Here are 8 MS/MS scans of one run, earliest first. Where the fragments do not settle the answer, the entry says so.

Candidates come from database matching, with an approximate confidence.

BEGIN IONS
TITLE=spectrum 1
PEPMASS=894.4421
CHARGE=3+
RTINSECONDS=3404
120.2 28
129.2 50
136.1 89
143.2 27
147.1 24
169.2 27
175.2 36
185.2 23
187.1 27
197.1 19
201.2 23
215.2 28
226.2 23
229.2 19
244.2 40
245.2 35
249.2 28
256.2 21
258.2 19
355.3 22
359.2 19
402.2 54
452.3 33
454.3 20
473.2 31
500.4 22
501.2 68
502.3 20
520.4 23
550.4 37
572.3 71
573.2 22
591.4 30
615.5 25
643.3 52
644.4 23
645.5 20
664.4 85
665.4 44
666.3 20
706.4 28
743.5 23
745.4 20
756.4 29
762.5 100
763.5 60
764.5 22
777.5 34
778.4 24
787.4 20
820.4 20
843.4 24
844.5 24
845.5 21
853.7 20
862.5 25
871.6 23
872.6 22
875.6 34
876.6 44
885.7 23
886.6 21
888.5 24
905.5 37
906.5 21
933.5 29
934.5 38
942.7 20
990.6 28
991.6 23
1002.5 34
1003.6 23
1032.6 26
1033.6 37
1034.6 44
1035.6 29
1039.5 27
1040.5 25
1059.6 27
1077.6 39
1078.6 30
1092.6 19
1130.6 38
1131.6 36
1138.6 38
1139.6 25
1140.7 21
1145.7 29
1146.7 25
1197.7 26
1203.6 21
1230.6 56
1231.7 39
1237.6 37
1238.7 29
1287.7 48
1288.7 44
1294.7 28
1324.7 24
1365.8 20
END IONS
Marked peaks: [(136.1, "Y immonium"), (175.2, "y1"), (249.2, "a2"), (452.3, "y3"), (520.4, "b8(2+)"), (664.4, "y5"), (665.4, "y5 iso1"), (777.5, "y6"), (843.4, "a6"), (871.6, "b6"), (905.5, "y7"), (906.5, "y7 iso1"), (1034.6, "y8"), (1035.6, "y8 iso1"), (1039.5, "b8"), (1138.6, "b9"), (1139.6, "b9 iso1"), (1230.6, "y10"), (1231.7, "y10 iso1"), (1237.6, "b10"), (1238.7, "b10 iso1"), (1287.7, "y11"), (1288.7, "y11 iso1"), (1294.7, "b11")]
Suggested sequence: YIYDRC(cam)PAVVGVGPVEQLPDYNR as its M+1 isotope
Conf.: 99%
Close rivals: nothing close
Backbone bonds with an ion: 13 of 22 | Measured neutral mass: 2680.304 Da (M+1 peak)

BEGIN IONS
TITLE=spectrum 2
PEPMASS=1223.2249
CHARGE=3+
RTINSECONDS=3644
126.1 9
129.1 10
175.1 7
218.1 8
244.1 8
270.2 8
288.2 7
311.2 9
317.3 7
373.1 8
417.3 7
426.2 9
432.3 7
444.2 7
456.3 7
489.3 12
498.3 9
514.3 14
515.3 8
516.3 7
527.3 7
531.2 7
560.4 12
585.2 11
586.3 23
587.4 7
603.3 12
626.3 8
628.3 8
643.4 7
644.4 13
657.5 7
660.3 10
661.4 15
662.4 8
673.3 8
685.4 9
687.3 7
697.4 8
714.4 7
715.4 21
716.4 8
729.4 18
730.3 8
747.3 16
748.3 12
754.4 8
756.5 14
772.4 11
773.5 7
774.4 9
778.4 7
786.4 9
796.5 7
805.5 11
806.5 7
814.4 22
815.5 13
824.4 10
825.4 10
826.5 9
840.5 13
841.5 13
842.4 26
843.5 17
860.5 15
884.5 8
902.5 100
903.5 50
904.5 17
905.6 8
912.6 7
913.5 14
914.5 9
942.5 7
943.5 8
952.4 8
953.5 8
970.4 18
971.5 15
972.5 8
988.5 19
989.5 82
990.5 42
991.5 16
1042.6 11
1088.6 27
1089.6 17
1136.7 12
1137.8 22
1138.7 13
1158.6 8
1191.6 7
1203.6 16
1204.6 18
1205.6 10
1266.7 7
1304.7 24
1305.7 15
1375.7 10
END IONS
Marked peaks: [(129.1, "y1-H2O"), (218.1, "y2"), (270.2, "b3-H2O"), (288.2, "b3"), (317.3, "y3"), (417.3, "b4"), (432.3, "y4"), (489.3, "y5"), (560.4, "y6"), (585.2, "b6-H2O"), (603.3, "b6"), (643.4, "y7-H2O"), (644.4, "y7-NH3"), (660.3, "b7"), (661.4, "y7"), (662.4, "y7 iso1"), (729.4, "b8-H2O"), (730.3, "b8-H2O iso1"), (747.3, "b8"), (805.5, "y9"), (806.5, "y9 iso1"), (842.4, "b9-H2O"), (843.5, "b9-H2O iso1"), (860.5, "b9"), (884.5, "y10-H2O"), (902.5, "y10"), (903.5, "y10 iso1"), (970.4, "b10-H2O"), (988.5, "b10"), (989.5, "y11"), (990.5, "y11 iso1"), (1088.6, "y12"), (1089.6, "y12 iso1"), (1203.6, "y13"), (1304.7, "y14"), (1305.7, "y14 iso1"), (1375.7, "y15")]
Suggested sequence: DATEDAGSLQPSTTEGAAVVEC(cam)TATDVSPGSTAGDVAK as its M+2 isotope
Conf.: 99%
Close rivals: nothing close
Backbone bonds with an ion: 20 of 37 | Measured neutral mass: 3666.653 Da (M+2 peak)

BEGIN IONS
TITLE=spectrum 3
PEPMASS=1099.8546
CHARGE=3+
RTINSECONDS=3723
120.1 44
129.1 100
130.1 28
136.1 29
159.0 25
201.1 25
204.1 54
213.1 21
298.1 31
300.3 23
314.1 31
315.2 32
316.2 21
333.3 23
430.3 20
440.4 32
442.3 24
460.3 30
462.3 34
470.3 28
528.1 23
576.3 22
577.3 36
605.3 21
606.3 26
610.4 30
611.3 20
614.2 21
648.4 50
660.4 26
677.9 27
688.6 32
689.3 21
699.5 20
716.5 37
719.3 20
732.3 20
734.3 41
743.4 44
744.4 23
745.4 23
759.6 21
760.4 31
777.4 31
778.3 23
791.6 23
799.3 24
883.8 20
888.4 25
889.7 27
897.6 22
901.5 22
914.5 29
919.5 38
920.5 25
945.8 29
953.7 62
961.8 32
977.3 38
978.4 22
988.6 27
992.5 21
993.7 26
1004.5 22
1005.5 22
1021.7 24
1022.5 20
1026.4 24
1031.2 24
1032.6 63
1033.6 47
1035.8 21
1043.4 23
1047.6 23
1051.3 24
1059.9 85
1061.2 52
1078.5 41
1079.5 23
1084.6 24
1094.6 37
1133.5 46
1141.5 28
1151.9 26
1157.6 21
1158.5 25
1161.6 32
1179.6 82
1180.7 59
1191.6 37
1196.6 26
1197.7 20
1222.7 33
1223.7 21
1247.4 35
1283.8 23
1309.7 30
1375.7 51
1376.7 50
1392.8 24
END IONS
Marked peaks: [(120.1, "F immonium"), (129.1, "y1-H2O"), (159.0, "W immonium"), (204.1, "y2"), (333.3, "y3"), (430.3, "a4"), (460.3, "b8(2+)"), (462.3, "y4"), (605.3, "b5"), (648.4, "y5"), (688.6, "y12(2+)"), (777.4, "y6"), (901.5, "b8-H2O"), (919.5, "b8"), (920.5, "b8 iso1"), (953.7, "y17(2+)"), (961.8, "b17(2+)"), (977.3, "y8"), (978.4, "y8 iso1"), (1032.6, "b9"), (1033.6, "b9 iso1"), (1059.9, "y19(2+)"), (1078.5, "y9"), (1079.5, "y9 iso1"), (1133.5, "y20(2+)"), (1161.6, "b10-H2O"), (1179.6, "b10"), (1180.7, "b10 iso1"), (1191.6, "y10"), (1247.4, "y22(2+)"), (1375.7, "y12"), (1376.7, "y12 iso1")]
Suggested sequence: KSELFQADIFPDTKGDEPSLTAEEWEEGK as its M+1 isotope
Conf.: 99%
Close rivals: nothing close
Backbone bonds with an ion: 15 of 28 | Measured neutral mass: 3296.542 Da (M+1 peak)

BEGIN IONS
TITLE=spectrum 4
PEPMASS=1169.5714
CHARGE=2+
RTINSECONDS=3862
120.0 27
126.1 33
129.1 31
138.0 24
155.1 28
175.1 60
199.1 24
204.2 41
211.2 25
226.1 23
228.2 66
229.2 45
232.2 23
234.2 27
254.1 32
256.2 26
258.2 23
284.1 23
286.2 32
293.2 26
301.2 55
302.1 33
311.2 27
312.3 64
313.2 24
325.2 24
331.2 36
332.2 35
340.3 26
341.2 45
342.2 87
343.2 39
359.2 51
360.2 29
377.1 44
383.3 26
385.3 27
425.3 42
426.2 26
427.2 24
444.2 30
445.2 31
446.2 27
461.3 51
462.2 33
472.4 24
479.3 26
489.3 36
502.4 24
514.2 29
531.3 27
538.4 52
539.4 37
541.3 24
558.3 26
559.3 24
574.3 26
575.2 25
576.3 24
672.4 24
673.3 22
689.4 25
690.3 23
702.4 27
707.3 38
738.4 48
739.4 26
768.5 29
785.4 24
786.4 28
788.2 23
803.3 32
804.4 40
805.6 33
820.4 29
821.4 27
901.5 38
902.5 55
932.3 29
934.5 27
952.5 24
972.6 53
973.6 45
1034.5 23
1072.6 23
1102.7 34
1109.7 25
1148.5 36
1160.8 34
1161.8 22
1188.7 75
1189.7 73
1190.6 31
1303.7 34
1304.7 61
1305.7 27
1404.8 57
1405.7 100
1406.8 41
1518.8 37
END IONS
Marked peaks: [(120.0, "F immonium"), (175.1, "y1"), (211.2, "b2-NH3"), (228.2, "b2"), (312.3, "y2"), (325.2, "b3-NH3"), (342.2, "b3"), (425.3, "y3"), (461.3, "a4"), (489.3, "b4"), (538.4, "y4"), (558.3, "b5-H2O"), (576.3, "b5"), (738.4, "y6"), (739.4, "y6 iso1"), (803.3, "b7-NH3"), (820.4, "b7"), (901.5, "y7"), (972.6, "y8"), (1034.5, "b9"), (1188.7, "y10"), (1303.7, "y11"), (1404.8, "y12")]
Suggested sequence: INNFSEDITDSEAYSILLHR as its M+1 isotope
Conf.: 99%
Close rivals: nothing close
Backbone bonds with an ion: 15 of 19 | Measured neutral mass: 2337.128 Da (M+1 peak)

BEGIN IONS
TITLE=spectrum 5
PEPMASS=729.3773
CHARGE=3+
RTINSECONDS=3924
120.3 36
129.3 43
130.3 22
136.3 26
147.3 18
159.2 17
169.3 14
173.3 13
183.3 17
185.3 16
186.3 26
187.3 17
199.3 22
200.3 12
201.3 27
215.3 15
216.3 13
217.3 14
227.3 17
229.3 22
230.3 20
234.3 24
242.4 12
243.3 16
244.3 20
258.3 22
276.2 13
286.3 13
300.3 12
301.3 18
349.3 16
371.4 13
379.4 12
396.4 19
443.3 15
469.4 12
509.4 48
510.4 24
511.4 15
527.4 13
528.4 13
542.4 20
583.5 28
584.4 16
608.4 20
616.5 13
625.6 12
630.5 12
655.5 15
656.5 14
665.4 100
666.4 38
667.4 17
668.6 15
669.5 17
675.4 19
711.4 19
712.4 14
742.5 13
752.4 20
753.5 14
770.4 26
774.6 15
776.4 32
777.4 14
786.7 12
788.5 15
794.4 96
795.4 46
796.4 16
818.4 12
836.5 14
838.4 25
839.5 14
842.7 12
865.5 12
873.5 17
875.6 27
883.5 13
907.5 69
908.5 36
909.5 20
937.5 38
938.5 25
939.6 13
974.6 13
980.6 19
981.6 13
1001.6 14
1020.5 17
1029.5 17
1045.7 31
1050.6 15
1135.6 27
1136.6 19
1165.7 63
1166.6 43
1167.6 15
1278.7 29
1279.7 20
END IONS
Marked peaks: [(234.3, "y2"), (349.3, "y3"), (396.4, "b4"), (469.4, "b9(2+)"), (509.4, "y4"), (583.5, "b11(2+)"), (608.4, "y5"), (665.4, "y6"), (666.4, "y6 iso1"), (776.4, "y7-H2O"), (777.4, "y7-H2O iso1"), (794.4, "y7"), (795.4, "y7 iso1"), (838.4, "b8"), (839.5, "b8 iso1"), (907.5, "y8"), (908.5, "y8 iso1"), (937.5, "b9"), (938.5, "b9 iso1"), (1020.5, "y9"), (1050.6, "b10"), (1135.6, "y10"), (1136.6, "y10 iso1"), (1165.7, "b11"), (1166.6, "b11 iso1"), (1278.7, "b12"), (1279.7, "b12 iso1")]
Suggested sequence: GKPLPESEVIDIIEGVC(cam)DSK as its M+1 isotope
Conf.: 99%
Close rivals: nothing close
Backbone bonds with an ion: 12 of 19 | Measured neutral mass: 2185.110 Da (M+1 peak)

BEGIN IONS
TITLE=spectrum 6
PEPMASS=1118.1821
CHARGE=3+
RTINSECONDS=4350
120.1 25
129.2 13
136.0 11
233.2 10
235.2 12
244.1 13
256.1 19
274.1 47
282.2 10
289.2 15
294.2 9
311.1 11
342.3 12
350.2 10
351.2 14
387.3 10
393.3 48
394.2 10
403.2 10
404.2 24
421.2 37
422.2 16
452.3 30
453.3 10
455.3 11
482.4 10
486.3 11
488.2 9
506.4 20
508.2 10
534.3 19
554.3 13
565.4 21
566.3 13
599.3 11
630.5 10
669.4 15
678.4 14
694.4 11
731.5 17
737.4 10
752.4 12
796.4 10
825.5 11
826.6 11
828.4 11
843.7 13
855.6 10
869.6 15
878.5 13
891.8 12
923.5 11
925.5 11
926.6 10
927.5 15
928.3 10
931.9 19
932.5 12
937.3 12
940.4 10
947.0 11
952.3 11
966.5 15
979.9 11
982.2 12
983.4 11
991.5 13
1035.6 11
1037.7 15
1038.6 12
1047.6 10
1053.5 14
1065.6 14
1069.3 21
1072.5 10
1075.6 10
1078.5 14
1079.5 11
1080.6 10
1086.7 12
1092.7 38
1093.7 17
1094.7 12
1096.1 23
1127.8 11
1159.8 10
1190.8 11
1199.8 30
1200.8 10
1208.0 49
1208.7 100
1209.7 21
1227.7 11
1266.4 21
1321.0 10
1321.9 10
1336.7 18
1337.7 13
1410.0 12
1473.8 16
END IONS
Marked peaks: [(120.1, "F immonium"), (129.2, "y1-H2O"), (256.1, "b3-H2O"), (274.1, "b3"), (294.2, "y2"), (351.2, "y3"), (393.3, "a4"), (403.2, "b4-H2O"), (421.2, "b4"), (452.3, "y4"), (453.3, "y4 iso1"), (534.3, "b5"), (565.4, "y5"), (678.4, "y6"), (694.4, "b6"), (825.5, "y7"), (937.3, "b8"), (1035.6, "y9"), (1092.7, "y10"), (1093.7, "y10 iso1"), (1159.8, "y20(2+)"), (1208.0, "b21(2+) or y21(2+)"), (1336.7, "y12"), (1410.0, "y24(2+)"), (1473.8, "y13")]
Suggested sequence: ASDFIC(cam)QDPENNVC(cam)EVHEDGPLFILTGFK as its M+1 isotope
Conf.: 80%
Close rivals: ASDFIC(cam)QDPENN(deam)VC(cam)EVHEDGPLFILTGFK, 10%; ASDFIC(cam)QDPEN(deam)NVC(cam)EVHEDGPLFILTGFK, 5%
The 1 Da shift has two readings: isotope or deamidation.
Measured neutral mass: 3351.524 Da (M+1 peak)

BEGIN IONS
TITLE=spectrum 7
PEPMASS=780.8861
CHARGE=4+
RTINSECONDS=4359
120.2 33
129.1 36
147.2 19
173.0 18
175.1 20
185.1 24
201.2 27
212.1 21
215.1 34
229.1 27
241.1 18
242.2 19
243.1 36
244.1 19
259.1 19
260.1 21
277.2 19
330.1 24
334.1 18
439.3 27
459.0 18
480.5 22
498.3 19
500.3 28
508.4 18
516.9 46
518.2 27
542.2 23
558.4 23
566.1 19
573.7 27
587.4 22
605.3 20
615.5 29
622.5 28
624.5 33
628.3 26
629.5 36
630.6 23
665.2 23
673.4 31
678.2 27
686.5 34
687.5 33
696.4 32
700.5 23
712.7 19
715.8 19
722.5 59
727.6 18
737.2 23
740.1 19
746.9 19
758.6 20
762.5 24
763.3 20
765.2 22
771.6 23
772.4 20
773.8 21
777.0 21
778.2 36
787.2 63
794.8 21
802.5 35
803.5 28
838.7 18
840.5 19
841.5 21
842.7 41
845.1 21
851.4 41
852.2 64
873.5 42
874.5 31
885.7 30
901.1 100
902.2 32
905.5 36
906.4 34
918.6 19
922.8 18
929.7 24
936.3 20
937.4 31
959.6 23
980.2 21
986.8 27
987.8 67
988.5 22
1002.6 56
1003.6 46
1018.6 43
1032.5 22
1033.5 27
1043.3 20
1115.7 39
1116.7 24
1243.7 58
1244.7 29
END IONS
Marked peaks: [(129.1, "y1-H2O"), (147.2, "y1"), (215.1, "a2"), (242.2, "y2-H2O"), (243.1, "b2"), (260.1, "y2 or b4(2+)"), (558.4, "y10(2+)"), (622.5, "y12(2+)"), (673.4, "y6"), (722.5, "y14(2+)"), (787.2, "y15(2+)"), (802.5, "y7"), (851.4, "y16(2+)"), (873.5, "y8"), (901.1, "y17(2+)"), (905.5, "b7"), (1002.6, "y9"), (1003.6, "y9 iso1"), (1018.6, "b8"), (1115.7, "y10"), (1116.7, "y10 iso1"), (1243.7, "y12"), (1244.7, "y12 iso1")]
Suggested sequence: LEM(ox)EKEELQ(deam)TAVEEAEGALEAEEGKVLK as its M+1 isotope
Conf.: 50%
Close rivals: LEM(ox)EKEELQTAVEEAEGALEAEEGKVLK as its M+2 isotope, 40%
The 1 Da shift has two readings: isotope or deamidation.
Measured neutral mass: 3119.515 Da (M+1 peak)

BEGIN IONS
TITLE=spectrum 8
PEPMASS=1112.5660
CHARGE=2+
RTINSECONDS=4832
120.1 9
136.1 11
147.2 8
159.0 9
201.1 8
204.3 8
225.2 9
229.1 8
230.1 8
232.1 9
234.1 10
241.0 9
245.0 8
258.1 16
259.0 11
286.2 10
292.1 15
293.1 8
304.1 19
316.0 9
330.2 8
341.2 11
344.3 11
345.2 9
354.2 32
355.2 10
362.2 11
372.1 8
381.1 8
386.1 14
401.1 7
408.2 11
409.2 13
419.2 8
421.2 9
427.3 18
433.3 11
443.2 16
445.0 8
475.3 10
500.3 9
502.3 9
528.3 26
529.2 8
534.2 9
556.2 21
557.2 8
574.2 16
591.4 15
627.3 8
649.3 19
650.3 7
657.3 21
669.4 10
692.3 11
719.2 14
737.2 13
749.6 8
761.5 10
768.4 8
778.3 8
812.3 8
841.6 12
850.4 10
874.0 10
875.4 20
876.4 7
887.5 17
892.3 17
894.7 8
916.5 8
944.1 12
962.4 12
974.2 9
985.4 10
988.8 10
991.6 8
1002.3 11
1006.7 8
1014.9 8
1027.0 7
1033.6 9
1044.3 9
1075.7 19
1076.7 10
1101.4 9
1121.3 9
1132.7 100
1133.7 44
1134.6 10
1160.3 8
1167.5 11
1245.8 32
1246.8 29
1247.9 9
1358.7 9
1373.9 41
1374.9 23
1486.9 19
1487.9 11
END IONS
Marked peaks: [(120.1, "F immonium"), (136.1, "Y immonium"), (232.1, "y2"), (241.0, "b2-H2O"), (330.2, "b3"), (427.3, "y4-NH3 or b4-H2O"), (556.2, "b5-H2O"), (557.2, "b5-H2O iso1"), (574.2, "b5"), (591.4, "y5"), (719.2, "b6-H2O"), (737.2, "b6"), (761.5, "y7"), (850.4, "b7"), (1075.7, "y10"), (1076.7, "y10 iso1"), (1132.7, "y11"), (1133.7, "y11 iso1"), (1245.8, "y12"), (1246.8, "y12 iso1"), (1373.9, "y13"), (1374.9, "y13 iso1"), (1486.9, "y14"), (1487.9, "y14 iso1")]
Suggested sequence: EEADEYIQIGSLNGLFVLGR as its M+1 isotope
Conf.: 98%
Close rivals: nothing close
Backbone bonds with an ion: 10 of 19 | Measured neutral mass: 2223.117 Da (M+1 peak)

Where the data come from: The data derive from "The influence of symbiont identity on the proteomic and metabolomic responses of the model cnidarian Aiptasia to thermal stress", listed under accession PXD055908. Material from Exaiptasia diaphana was analysed. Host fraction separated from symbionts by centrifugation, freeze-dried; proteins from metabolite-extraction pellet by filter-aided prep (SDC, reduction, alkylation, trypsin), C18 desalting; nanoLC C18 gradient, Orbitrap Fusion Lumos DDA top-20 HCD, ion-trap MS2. The sample: material: host tissue fraction (symbionts removed). The proteins were cleaved with trypsin. The instrument in this experiment was Orbitrap Fusion Lumos; ions were fragmented by HCD. Fragment masses are of low resolution, good to about 0.5 m/z.